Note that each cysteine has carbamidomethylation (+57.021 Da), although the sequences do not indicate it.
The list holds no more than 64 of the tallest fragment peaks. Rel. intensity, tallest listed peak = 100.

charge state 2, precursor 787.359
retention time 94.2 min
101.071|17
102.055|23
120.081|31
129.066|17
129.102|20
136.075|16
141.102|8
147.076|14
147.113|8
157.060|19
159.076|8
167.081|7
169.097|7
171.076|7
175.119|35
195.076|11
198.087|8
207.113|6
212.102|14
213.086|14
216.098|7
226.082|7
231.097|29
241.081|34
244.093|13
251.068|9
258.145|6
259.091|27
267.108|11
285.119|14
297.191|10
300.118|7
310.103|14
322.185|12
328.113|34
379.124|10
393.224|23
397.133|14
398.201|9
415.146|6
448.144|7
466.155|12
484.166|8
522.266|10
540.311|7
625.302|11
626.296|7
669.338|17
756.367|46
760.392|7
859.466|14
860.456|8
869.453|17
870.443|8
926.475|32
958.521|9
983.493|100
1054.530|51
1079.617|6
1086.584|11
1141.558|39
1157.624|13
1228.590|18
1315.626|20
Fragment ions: 175.119 is y1, 322.185 is y2, 393.224 is y3, 522.266 is y4, 669.338 is y5, 756.367 is y6, 869.453 is y7, 926.475 is y8, 983.493 is y9, 1054.530 is y10, 1141.558 is y11, 1228.590 is y12, 1315.626 is y13, 259.091 is b2, 241.081 is b2-H2O, 328.113 is b3-H2O, 415.146 is b4-H2O, 102.055 is a1, 231.097 is a2, 101.071 is int AG-CO, 129.066 is int AG, 159.076 is int SA, 198.087 is int SAG-H2O, 216.098 is int SAG, 258.145 is int GLS, 120.081 is imm(F)
Best candidate: EESSSAGGLSFEAFR, probability 0.99
Modified residues: none; Matched intensity: 63%; Backbone bonds with an ion: 13 of 14; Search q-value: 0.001; Protein's organism: Chlorella vulgaris; Neutral mass: 1572.703 Da; Order taken from the database: none

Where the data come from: Material from Chlorella vulgaris was analysed. Sample conditions: material: whole cells; treatment: spark discharge; extract: pellet; time: directly processed. Protein digestion was performed with trypsin. Spectra were acquired by HCD fragmentation; the instrument was Q Exactive.